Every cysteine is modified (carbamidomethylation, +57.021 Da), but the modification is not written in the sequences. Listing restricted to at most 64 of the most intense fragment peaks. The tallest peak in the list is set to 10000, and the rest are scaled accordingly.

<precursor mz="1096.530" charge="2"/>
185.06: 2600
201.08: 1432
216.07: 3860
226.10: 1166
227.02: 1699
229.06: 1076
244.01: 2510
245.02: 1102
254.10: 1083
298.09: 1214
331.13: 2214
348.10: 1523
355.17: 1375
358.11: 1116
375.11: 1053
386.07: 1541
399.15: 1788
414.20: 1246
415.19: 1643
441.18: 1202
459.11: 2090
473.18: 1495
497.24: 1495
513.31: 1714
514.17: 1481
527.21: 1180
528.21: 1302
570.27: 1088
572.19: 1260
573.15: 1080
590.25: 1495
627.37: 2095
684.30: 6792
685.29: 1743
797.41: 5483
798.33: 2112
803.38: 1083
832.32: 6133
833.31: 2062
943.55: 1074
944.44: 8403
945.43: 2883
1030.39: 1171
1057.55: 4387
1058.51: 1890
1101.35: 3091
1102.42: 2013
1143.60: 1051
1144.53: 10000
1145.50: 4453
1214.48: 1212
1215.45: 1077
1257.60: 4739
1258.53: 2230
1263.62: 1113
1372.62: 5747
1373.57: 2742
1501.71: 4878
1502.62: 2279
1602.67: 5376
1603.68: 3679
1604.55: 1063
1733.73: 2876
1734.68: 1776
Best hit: SQDQMTEDLSLFLGNNTIR(+10.01)
Conf.: 0.99
Chemical formula: C85[13C]6H148N22[15N]4O34S; Explained intensity: 68%; Species: Homo sapiens; Precursor neutral mass: 2191.045 Da; Order not shown by the fragments: S1-Q2
Peak labels: 185.06: y1, 216.07: b2, 298.09: y2, 331.13: b3, 399.15: y3, 441.18: b4-H2O, 459.11: b4, 513.31: y4, 572.19: b5-H2O, 590.25: b5, 627.37: y5, 684.30: y6, 685.29: y6 iso1, 797.41: y7, 798.33: y7 iso1, 944.44: y8, 945.43: y8 iso1, 1030.39: b9-H2O, 1057.55: y9, 1058.51: y9 iso1, 1144.53: y10, 1145.50: y10 iso1, 1257.60: y11, 1258.53: y11 iso1, 1372.62: y12, 1373.57: y12 iso1, 1501.71: y13, 1502.62: y13 iso1, 1602.67: y14, 1603.68: y14 iso1, 1733.73: y15, 1734.68: y15 iso1

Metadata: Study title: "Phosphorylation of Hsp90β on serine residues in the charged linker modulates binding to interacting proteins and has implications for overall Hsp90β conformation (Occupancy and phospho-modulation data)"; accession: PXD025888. Species of origin: Homo sapiens. Mass spectrometer used: Orbitrap Fusion. Expect fragment mass errors of up to 0.5 m/z.